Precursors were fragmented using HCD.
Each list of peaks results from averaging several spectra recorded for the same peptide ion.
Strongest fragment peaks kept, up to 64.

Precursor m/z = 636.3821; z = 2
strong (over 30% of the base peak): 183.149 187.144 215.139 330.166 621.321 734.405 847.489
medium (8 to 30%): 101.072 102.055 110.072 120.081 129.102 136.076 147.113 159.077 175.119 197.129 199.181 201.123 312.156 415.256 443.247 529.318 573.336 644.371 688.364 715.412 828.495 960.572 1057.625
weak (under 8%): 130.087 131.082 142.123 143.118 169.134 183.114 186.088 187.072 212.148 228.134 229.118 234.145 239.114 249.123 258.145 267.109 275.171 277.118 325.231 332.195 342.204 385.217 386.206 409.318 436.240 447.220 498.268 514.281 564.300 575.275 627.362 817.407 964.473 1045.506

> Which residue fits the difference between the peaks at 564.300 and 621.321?
Gap of 57.021 observed, consistent with residue mass 57.021 for glycine (G).

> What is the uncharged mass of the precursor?
1270.750 Da. Working: subtract the proton mass 1.00728 from the m/z, then multiply by 2.

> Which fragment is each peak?
y1-H2O = 129.102 | y1-NH3 = 130.087 | y1 = 147.113 | int(GGA) = 186.088 | a2 = 187.144 | b2-H2O = 197.129 | b2 = 215.139 | int(IGG) = 228.134 | y2 = 234.145 | y4 = 436.240 | y11 2+ = 529.318 | y6 = 564.300 | y7 = 621.321 | y8 = 734.405 | y9 = 847.489 | y10 = 960.572 | y11 = 1057.625

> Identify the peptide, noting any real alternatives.
TIPLLIGGATTSK, near certain, 99%

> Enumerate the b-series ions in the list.
b2.

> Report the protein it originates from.
Methionine synthase (metH, P13009), residues 827 to 839.

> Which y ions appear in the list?
y1, y2, y4, y6, y7, y8, y9, y10 and y11.